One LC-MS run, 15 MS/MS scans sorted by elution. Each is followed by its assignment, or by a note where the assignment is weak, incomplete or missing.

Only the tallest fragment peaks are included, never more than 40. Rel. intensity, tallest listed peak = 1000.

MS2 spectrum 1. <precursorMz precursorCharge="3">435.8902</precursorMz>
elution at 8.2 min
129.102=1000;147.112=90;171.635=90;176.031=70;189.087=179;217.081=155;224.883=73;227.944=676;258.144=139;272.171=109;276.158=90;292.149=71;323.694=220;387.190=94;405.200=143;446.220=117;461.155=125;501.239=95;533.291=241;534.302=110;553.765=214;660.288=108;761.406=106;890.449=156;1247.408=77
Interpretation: AKSEEN(deam)IKEEK 0.99
Monoisotopic mass: 1304.6460 Da; Bond coverage: 8 of 10; Stretches of unproven order: A1-K2, S3-E4
What each peak is: 147.112 is y(1) | 276.158 is y(2) | 405.200 is y(3) | 533.291 is y(4) | 323.694 is y(5)(2+) | 761.406 is y(6) | 890.449 is y(7) | 553.765 is y(9)(2+) | 660.288 is b(6) | 387.190 is b(7)(2+) | 129.102 is y(1)-H2O | 258.144 is y(2)-H2O | 501.239 is y(8)-H2O(2+) | 461.155 is int SEEN(deam)

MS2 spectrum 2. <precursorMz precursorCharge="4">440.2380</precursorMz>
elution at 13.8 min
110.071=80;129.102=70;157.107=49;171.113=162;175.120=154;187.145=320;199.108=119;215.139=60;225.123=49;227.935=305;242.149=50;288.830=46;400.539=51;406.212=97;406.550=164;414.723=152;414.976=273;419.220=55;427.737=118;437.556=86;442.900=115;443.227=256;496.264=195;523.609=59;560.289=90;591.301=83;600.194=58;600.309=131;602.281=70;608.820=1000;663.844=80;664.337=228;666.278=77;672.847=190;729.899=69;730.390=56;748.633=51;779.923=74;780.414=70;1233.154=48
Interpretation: TPTIQPQHSHEAVRR picked at isotope +1 0.99
Monoisotopic mass: 1755.9129 Da; Bond coverage: 8 of 14; Stretches of unproven order: T3-I4, S9-R14
What each peak is: 175.120 is y(1) | 427.737 is y(7)(2+) | 496.264 is y(8)(2+) | 560.289 is y(9)(2+) | 608.820 is y(10)(2+) | 406.212 is y(10)(3+) | 672.847 is y(11)(2+) | 779.923 is y(13)(2+) | 414.723 is y(14)(4+) | 199.108 is b(2) | 157.107 is y(1)-H2O | 419.220 is y(7)-NH3(2+) | 600.309 is y(10)-NH3(2+) | 663.844 is y(11)-H2O(2+) | 664.337 is y(11)-NH3(2+) | 443.227 is b(8)-H2O(2+) | 171.113 is a(2) | 187.145 is int TI-CO | 215.139 is int TI | 242.149 is int IQ | 110.071 is H immonium | 406.550 is y(10)(3+)+i | 414.976 is y(14)(4+)+i

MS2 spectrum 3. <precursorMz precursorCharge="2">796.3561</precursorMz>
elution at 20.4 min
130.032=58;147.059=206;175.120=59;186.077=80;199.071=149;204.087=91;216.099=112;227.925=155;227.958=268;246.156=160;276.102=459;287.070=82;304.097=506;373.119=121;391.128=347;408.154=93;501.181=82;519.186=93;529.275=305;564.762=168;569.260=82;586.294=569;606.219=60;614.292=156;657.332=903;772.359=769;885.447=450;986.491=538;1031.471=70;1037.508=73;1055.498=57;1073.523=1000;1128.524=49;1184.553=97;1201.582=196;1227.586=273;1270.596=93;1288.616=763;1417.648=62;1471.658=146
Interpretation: C(pam)ESQSTLDAGPGEAR 0.90
Monoisotopic mass: 1590.6944 Da; Bond coverage: 12 of 14; Stretches of unproven order: P11-E13
What each peak is: 175.120 is y(1) | 246.156 is y(2) | 529.275 is y(5) | 586.294 is y(6) | 657.332 is y(7) | 772.359 is y(8) | 885.447 is y(9) | 986.491 is y(10) | 1073.523 is y(11) | 1201.582 is y(12) | 1288.616 is y(13) | 1417.648 is y(14) | 304.097 is b(2) | 391.128 is b(3) | 519.186 is b(4) | 606.219 is b(5) | 1184.553 is y(12)-NH3 | 1270.596 is y(13)-H2O | 373.119 is b(3)-H2O | 501.181 is b(4)-H2O | 147.059 is a(1) | 276.102 is a(2) | 216.099 is int SQ

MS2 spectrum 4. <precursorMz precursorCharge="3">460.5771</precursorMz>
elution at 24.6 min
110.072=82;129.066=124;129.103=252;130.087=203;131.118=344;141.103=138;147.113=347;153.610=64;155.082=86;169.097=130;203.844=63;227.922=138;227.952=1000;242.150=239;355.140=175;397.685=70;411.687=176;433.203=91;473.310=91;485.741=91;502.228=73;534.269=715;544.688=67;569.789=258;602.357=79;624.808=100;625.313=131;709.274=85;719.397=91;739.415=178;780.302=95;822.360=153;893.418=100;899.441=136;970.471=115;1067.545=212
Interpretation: LQAPAC(cam)HENLVK 0.99
Monoisotopic mass: 1378.7027 Da; Bond coverage: 8 of 11; Termini: one end was not made by the enzyme; Stretches of unproven order: L1-Q2, N9-V11
What each peak is: 147.113 is y(1) | 473.310 is y(4) | 602.357 is y(5) | 739.415 is y(6) | 899.441 is y(7) | 970.471 is y(8) | 485.741 is y(8)(2+) | 534.269 is y(9)(2+) | 569.789 is y(10)(2+) | 242.150 is b(2) | 129.103 is y(1)-H2O | 130.087 is y(1)-NH3 | 624.808 is y(11)-H2O(2+) | 502.228 is b(9)-H2O(2+) | 141.103 is int AP-CO | 169.097 is int AP | 709.274 is int PAC(cam)HEN | 110.072 is H immonium | 625.313 is y(11)-H2O(2+)+i

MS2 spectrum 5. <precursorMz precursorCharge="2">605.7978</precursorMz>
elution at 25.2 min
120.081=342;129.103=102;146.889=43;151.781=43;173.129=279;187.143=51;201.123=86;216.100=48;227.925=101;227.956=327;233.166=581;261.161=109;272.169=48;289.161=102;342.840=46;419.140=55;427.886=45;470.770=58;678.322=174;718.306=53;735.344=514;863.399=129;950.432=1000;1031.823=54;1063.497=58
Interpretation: FISQGPYENR 0.99
Monoisotopic mass: 1209.5778 Da; Bond coverage: 5 of 9; Termini: one end was not made by the enzyme; Stretches of unproven order: F1-I2, P6-E8, N9-R10
What each peak is: 289.161 is y(2) | 678.322 is y(5) | 735.344 is y(6) | 863.399 is y(7) | 950.432 is y(8) | 261.161 is b(2) | 718.306 is y(6)-NH3 | 233.166 is a(2) | 173.129 is int IS-CO | 201.123 is int IS | 120.081 is F immonium

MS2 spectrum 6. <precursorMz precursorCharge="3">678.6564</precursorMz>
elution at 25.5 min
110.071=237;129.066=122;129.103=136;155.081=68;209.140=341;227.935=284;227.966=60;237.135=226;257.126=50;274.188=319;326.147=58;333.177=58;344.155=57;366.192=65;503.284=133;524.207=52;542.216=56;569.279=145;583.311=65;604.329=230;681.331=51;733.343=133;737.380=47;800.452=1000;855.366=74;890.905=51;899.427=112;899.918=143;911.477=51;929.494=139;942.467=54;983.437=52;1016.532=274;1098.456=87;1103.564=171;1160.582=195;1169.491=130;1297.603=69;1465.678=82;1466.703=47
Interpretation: HVFGQPAKADQC(pam)YEDVR 0.90
Monoisotopic mass: 2032.9425 Da; Bond coverage: 9 of 16; Stretches of unproven order: H1-V2, F3-Q5, P6-A7, Y13-D15, V16-R17
What each peak is: 274.188 is y(2) | 681.331 is y(5) | 855.366 is y(6) | 983.437 is y(7) | 1098.456 is y(8) | 1169.491 is y(9) | 1297.603 is y(10) | 1465.678 is y(12) | 733.343 is y(12)(2+) | 899.427 is y(15)(2+) | 237.135 is b(2) | 569.279 is b(5) | 737.380 is b(7) | 890.905 is y(15)-NH3(2+) | 366.192 is b(3)-H2O | 209.140 is a(2) | 110.071 is H immonium

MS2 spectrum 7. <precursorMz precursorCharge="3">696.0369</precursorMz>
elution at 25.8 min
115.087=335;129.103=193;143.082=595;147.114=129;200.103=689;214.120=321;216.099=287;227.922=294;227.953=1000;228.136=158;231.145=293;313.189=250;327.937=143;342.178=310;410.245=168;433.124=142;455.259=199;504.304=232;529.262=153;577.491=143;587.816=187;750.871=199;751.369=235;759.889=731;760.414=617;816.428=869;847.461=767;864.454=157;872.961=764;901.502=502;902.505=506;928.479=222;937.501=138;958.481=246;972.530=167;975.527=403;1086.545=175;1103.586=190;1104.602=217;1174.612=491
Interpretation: AAAQLLQ(deam)SQAQQSGAQQTKK 0.65; alternatively AAAQLLQSQ(deam)AQQSGAQQTKK 0.35
Localization is not certain.
What each peak is (best match): 147.114 is y(1) | 504.304 is y(4) | 847.461 is y(8) | 975.527 is y(9) | 1103.586 is y(10) | 1174.612 is y(11) | 587.816 is y(11)(2+) | 759.889 is y(14)(2+) | 816.428 is y(15)(2+) | 872.961 is y(16)(2+) | 972.530 is y(18)(2+) | 143.082 is b(2) | 214.120 is b(3) | 342.178 is b(4) | 455.259 is b(5) | 129.103 is y(1)-H2O | 958.481 is y(9)-NH3 | 1086.545 is y(10)-NH3 | 750.871 is y(14)-H2O(2+) | 751.369 is y(14)-NH3(2+) | 864.454 is y(16)-NH3(2+) | 928.479 is y(17)-NH3(2+) | 115.087 is a(2) | 200.103 is int AQ | 216.099 is int SQ | 313.189 is int AQL

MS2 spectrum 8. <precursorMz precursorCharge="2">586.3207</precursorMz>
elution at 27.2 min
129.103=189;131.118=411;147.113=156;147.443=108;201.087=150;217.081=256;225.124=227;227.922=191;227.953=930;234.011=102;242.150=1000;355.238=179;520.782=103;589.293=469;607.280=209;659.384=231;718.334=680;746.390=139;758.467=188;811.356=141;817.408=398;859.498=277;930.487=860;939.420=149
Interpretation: LQLVQ(deam)GGQAEK 0.99
Monoisotopic mass: 1170.6245 Da; Bond coverage: 5 of 10; Stretches of unproven order: L1-Q2, G6-E10
What each peak is: 147.113 is y(1) | 589.293 is y(6) | 718.334 is y(7) | 817.408 is y(8) | 930.487 is y(9) | 242.150 is b(2) | 355.238 is b(3) | 129.103 is y(1)-H2O | 520.782 is y(10)-H2O(2+) | 225.124 is b(2)-NH3 | 201.087 is int AE

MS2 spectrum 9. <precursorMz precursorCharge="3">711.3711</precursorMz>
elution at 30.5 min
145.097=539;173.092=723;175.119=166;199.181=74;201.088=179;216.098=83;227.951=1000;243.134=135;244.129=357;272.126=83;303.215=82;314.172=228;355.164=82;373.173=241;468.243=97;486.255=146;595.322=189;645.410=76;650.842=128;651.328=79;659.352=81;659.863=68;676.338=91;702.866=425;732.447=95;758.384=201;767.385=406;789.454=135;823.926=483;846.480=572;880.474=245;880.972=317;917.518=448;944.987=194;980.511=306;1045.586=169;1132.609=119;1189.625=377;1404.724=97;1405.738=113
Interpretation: TAAELLQ(deam)SQGSQAGGSQTLKR 0.99
Monoisotopic mass: 2131.0869 Da; Bond coverage: 17 of 20; Stretches of unproven order: T1-A2, Q17-L19
What each peak is: 175.119 is y(1) | 303.215 is y(2) | 645.410 is y(5) | 732.447 is y(6) | 789.454 is y(7) | 846.480 is y(8) | 917.518 is y(9) | 1045.586 is y(10) | 1132.609 is y(11) | 1189.625 is y(12) | 595.322 is y(12)(2+) | 659.352 is y(13)(2+) | 1404.724 is y(14) | 702.866 is y(14)(2+) | 767.385 is y(15)(2+) | 823.926 is y(16)(2+) | 880.474 is y(17)(2+) | 944.987 is y(18)(2+) | 980.511 is y(19)(2+) | 173.092 is b(2) | 244.129 is b(3) | 373.173 is b(4) | 486.255 is b(5) | 650.842 is y(13)-NH3(2+) | 758.384 is y(15)-H2O(2+) | 355.164 is b(4)-H2O | 468.243 is b(5)-H2O | 145.097 is a(2) | 201.088 is int AE | 216.098 is int SQ | 243.134 is int EL | 272.126 is int AAE | 314.172 is int AEL | 880.972 is y(17)(2+)+i | 1405.738 is y(14)+i

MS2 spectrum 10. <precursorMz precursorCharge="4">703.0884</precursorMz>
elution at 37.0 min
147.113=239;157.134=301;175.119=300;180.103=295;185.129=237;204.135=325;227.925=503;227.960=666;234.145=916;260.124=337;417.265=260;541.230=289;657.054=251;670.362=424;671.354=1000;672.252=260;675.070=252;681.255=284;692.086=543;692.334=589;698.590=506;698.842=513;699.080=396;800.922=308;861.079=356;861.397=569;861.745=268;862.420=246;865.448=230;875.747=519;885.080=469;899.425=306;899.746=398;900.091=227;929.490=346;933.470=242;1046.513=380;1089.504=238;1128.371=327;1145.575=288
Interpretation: no peptide assigned

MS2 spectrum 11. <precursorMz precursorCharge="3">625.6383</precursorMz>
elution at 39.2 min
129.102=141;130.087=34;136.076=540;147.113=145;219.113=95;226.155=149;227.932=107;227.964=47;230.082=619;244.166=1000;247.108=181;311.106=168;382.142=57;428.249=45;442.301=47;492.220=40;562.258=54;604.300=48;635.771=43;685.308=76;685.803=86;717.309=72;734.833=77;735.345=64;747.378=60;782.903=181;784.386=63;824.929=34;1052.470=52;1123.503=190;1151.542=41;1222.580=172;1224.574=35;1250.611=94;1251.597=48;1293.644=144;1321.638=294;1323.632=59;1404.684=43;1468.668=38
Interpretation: YM(ox)AC(pam)C(cam)LLYRGDVVPK 0.35
What each peak is: 147.113 is y(1) | 244.166 is y(2) | 442.301 is y(4) | 747.378 is y(12)(2+) | 782.903 is y(13)(2+) | 311.106 is b(2) | 382.142 is b(3) | 717.309 is b(11)(2+) | 129.102 is y(1)-H2O | 130.087 is y(1)-NH3 | 226.155 is y(2)-H2O | 247.108 is b(2)-CH4SO | 1468.668 is b(12)-CH4SO | 604.300 is precursor-CH4SO(3+) | 492.220 is int YRGD | 136.076 is Y immonium

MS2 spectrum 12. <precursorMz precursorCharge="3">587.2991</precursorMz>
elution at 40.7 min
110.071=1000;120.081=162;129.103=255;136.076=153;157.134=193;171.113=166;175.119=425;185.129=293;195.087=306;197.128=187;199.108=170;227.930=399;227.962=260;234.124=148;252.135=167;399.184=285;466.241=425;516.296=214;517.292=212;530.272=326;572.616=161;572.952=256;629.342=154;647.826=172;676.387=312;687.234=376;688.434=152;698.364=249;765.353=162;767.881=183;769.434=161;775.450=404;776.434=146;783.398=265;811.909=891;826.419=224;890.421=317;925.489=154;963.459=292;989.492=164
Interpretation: unassigned

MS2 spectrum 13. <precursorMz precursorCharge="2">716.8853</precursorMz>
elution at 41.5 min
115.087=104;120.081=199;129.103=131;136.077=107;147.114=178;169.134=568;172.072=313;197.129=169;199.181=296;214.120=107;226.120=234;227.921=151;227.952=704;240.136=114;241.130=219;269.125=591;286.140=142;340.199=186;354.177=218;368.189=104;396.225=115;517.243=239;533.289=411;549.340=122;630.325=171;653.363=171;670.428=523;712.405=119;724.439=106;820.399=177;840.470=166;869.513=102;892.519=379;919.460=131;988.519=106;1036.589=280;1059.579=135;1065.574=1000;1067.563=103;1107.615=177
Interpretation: GNPVPQQYLW(kyn)VK 0.85
Monoisotopic mass: 1431.7510 Da; Bond coverage: 7 of 11; Stretches of unproven order: G1-N2, P5-Q6, L9-V11
What each peak is: 147.114 is y(1) | 549.340 is y(4) | 712.405 is y(5) | 840.470 is y(6) | 1065.574 is y(8) | 533.289 is y(8)(2+) | 172.072 is b(2) | 269.125 is b(3) | 368.189 is b(4) | 129.103 is y(1)-H2O | 241.130 is a(3) | 340.199 is a(4) | 354.177 is int PQQ | 517.243 is int PQQY | 630.325 is int PQQYL | 820.399 is int PQQYLW(kyn) | 136.077 is Y immonium

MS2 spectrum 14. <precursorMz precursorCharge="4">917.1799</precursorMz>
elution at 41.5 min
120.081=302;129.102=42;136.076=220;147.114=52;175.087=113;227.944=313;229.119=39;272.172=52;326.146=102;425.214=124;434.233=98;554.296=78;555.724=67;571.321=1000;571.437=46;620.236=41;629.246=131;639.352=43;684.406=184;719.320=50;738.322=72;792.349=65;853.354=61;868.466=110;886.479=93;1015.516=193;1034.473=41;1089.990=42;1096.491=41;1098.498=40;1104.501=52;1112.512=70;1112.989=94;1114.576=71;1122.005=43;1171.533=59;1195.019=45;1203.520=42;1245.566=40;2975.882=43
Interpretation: MSM(diox)KEVDEQMLNVQNKNSSYFVEWIPNNMK 0.20; alternatively M(diox)SMKEVDEQMLNVQNKNSSYFVEWIPNNMK 0.15
Localization is not certain.
What each peak is (best match): 147.114 is y(1) | 738.322 is b(6) | 853.354 is b(7) | 555.724 is b(9)(2+) | 1195.019 is b(20)(2+) | 129.102 is y(1)-H2O | 1104.501 is b(19)-H2O(2+) | 120.081 is F immonium | 136.076 is Y immonium

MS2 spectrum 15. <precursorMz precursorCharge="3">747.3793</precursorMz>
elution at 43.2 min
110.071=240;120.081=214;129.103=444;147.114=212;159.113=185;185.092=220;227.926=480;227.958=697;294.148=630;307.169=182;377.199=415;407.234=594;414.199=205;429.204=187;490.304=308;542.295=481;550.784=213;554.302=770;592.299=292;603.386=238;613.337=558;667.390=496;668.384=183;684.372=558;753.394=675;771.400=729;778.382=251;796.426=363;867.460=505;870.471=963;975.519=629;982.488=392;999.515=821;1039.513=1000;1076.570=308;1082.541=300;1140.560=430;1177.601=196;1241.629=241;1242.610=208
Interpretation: KN(deam)GQLAASVETTGDAELFLM(ox)K 0.85; alternatively KNGQ(deam)LAASVETTGDAELFLM(ox)K 0.10
Localization is not certain.
Monoisotopic mass: 2239.1042 Da; Bond coverage: 17 of 20; Stretches of unproven order: K1-Q4
What each peak is (best match): 147.114 is y(1) | 294.148 is y(2) | 407.234 is y(3) | 554.302 is y(4) | 667.390 is y(5) | 796.426 is y(6) | 867.460 is y(7) | 982.488 is y(8) | 1039.513 is y(9) | 1140.560 is y(10) | 1241.629 is y(11) | 429.204 is b(4) | 542.295 is b(5) | 613.337 is b(6) | 307.169 is b(6)(2+) | 684.372 is b(7) | 771.400 is b(8) | 870.471 is b(9) | 999.515 is b(10) | 550.784 is b(11)(2+) | 129.103 is y(1)-H2O | 490.304 is y(4)-CH4SO | 603.386 is y(5)-CH4SO | 975.519 is y(9)-CH4SO | 1076.570 is y(10)-CH4SO | 753.394 is b(8)-H2O | 377.199 is b(8)-H2O(2+) | 1082.541 is b(11)-H2O | 592.299 is b(12)-H2O(2+) | 414.199 is int N(deam)GQL | 120.081 is F immonium

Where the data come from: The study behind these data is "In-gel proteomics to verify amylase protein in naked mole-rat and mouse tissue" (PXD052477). The study covers Mus musculus and Heterocephalus glaber. Recorded for this sample: extract: in-gel tryptic digest. Protein digestion was performed with trypsin. Spectra were acquired by HCD fragmentation; the instrument was Orbitrap Exploris 480.